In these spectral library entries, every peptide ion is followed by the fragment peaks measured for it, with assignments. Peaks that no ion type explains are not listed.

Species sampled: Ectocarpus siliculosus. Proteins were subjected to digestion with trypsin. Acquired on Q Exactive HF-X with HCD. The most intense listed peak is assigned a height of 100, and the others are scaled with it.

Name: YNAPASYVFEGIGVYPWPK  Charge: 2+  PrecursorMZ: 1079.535
-----
mass 159.092, intensity 7, label immonium W
mass 169.097, intensity 21, label internal AP
mass 226.155, intensity 9, label y2-H2O
mass 238.119, intensity 12, label internal PAS-H2O
mass 240.135, intensity 10, label internal APA
mass 244.166, intensity 83, label y2
mass 256.127, intensity 27, label internal PAS
mass 261.088, intensity 7, label b2-NH3
mass 278.114, intensity 92, label b2
mass 284.139, intensity 10, label internal PW
mass 327.169, intensity 6, label internal APAS
mass 349.150, intensity 31, label b3
mass 419.191, intensity 26, label internal PASY
mass 430.244, intensity 13, label y3
mass 446.199, intensity 8, label b4
mass 447.202, intensity 8, label internal YPW
mass 517.240, intensity 10, label b5
mass 518.261, intensity 26, label internal PASYV
mass 527.298, intensity 96, label y4
mass 587.244, intensity 9, label b6-NH3
mass 604.269, intensity 8, label b6
mass 665.334, intensity 8, label internal PASYVF
mass 690.362, intensity 54, label y5
mass 767.336, intensity 12, label b7
mass 789.423, intensity 11, label y6
mass 846.452, intensity 58, label y7
mass 866.414, intensity 13, label b8
mass 905.457, intensity 16, label y16^2
mass 959.522, intensity 13, label y8
mass 1016.553, intensity 68, label y9
mass 1145.599, intensity 32, label y10
mass 1292.671, intensity 100, label y11
mass 1391.742, intensity 50, label y12
mass 1554.808, intensity 39, label y13
mass 1641.826, intensity 33, label y14
mass 1712.859, intensity 13, label y15
mass 1809.937, intensity 38, label y16
-----
Estimated confidence: 99%

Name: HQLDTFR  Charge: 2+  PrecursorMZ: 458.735
-----
mass 74.061, intensity 5, label immonium T
mass 84.045, intensity 5, label immonium Q-NH3
mass 86.097, intensity 28, label immonium L/I
mass 101.072, intensity 5, label immonium Q
mass 110.072, intensity 100, label immonium H
mass 112.087, intensity 5, label immonium R-NH3
mass 120.081, intensity 8, label immonium F
mass 157.109, intensity 3, label y1-H2O
mass 158.092, intensity 11, label y1-NH3
mass 175.119, intensity 71, label y1
mass 248.114, intensity 4, label b2-H2O
mass 249.098, intensity 13, label b2-NH3
mass 266.125, intensity 20, label b2
mass 379.208, intensity 3, label b3
mass 381.201, intensity 5, label y6-H2O^2
mass 423.235, intensity 19, label y3
mass 538.262, intensity 6, label y4
mass 651.346, intensity 24, label y5
mass 779.406, intensity 16, label y6
-----
Estimated confidence: 99%